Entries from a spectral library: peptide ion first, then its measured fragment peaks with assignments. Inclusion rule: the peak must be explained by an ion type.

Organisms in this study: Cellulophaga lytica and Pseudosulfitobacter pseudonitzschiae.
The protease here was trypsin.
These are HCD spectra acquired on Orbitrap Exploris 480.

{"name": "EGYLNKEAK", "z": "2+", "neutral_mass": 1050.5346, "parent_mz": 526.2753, "msms": [[102.055, 159, "a1"], [129.102, 840, "y1-H2O"], [130.086, 243, "y1-NH3"], [136.076, 607, "imm(Y)"], [147.113, 592, "y1"], [169.061, 90, "b2-H2O"], [187.071, 126, "b2"], [193.097, 101, "internal-GY-CO"], [218.150, 354, "y2"], [221.092, 105, "internal-GY"], [329.182, 92, "y3-H2O"], [347.191, 100, "y3"], [350.133, 153, "b3"], [433.241, 212, "y7 2+"], [461.750, 197, "y8 2+"], [475.286, 172, "y4"], [517.271, 999, "precursor-H2O 2+"], [589.330, 544, "y5"], [687.335, 115, "b6-H2O"], [702.419, 445, "y6"], [816.394, 221, "b7-H2O"], [865.474, 136, "y7"], [905.432, 193, "b8"], [922.483, 154, "y8"]]}
Certainty: secure, 99%

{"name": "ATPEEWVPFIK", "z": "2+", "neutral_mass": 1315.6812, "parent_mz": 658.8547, "msms": [[129.102, 83, "y1-H2O"], [130.087, 57, "y1-NH3"], [145.097, 138, "a2"], [147.113, 105, "y1"], [173.092, 139, "b2"], [199.108, 197, "internal-TP"], [227.101, 272, "internal-PE"], [260.196, 84, "y2"], [356.146, 230, "internal-PEE"], [358.213, 77, "internal-PFI"], [504.318, 767, "y4"], [542.224, 118, "internal-PEEW"], [563.801, 56, "y9-H2O 2+"], [572.806, 999, "y9 2+"], [603.390, 99, "y5"], [641.292, 209, "internal-PEEWV"], [649.846, 41, "precursor-H2O 2+"], [650.337, 55, "precursor-NH3 2+"], [789.467, 230, "y6"], [900.505, 59, "y7-H2O"], [918.510, 485, "y7"], [1047.557, 329, "y8"], [1144.602, 199, "y9"]]}
Certainty: probable, 90%

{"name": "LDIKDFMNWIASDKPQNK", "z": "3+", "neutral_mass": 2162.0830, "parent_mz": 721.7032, "msms": [[120.081, 325, "imm(F)"], [129.102, 568, "y1-H2O"], [147.113, 149, "y1"], [159.092, 753, "imm(W)"], [229.119, 120, "b2"], [261.156, 102, "y2"], [486.271, 438, "y4"], [582.285, 81, "b9 2+"], [614.363, 257, "y5"], [729.391, 107, "y6"], [816.420, 386, "y7"], [847.405, 147, "y14 2+"], [863.434, 131, "b7"], [869.447, 115, "y8-H2O"], [870.438, 122, "y8-NH3"], [887.459, 999, "y8"], [911.454, 87, "y15 2+"], [911.959, 124, "y15 2+ isotope"], [977.477, 533, "b8"], [1000.543, 207, "y9"], [1163.548, 239, "b9"]]}
Certainty: secure, 99%

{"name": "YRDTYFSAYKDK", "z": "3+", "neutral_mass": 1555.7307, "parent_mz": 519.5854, "msms": [[120.081, 999, "imm(F)"], [129.102, 501, "y1-H2O"], [130.086, 57, "y1-NH3"], [136.076, 590, "imm(Y)"], [147.113, 96, "y1"], [207.113, 43, "internal-FS-CO"], [235.108, 35, "internal-FS"], [244.131, 40, "y2-H2O"], [262.140, 128, "y2"], [277.154, 39, "y4 2+"], [292.165, 101, "internal-YK"], [312.671, 58, "y5 2+"], [356.187, 111, "y6 2+"], [372.223, 40, "y3-H2O"], [390.235, 148, "y3"], [407.191, 46, "internal-YKD"], [429.721, 68, "y7 2+"], [435.200, 50, "b3"], [478.226, 48, "internal-AYKD"], [508.253, 77, "a4"], [513.581, 44, "precursor-H2O 3+"], [536.246, 399, "b4"], [553.299, 292, "y4"], [624.336, 287, "y5"], [671.315, 209, "a5"], [693.353, 49, "y6-H2O"], [699.309, 900, "b5"], [705.821, 55, "b11 2+"], [711.367, 704, "y6"], [846.380, 211, "b6"], [858.436, 173, "y7"], [915.403, 70, "b7-H2O"], [933.412, 61, "b7"], [976.456, 32, "a8"], [1004.446, 64, "b8"]]}
Certainty: secure, 99%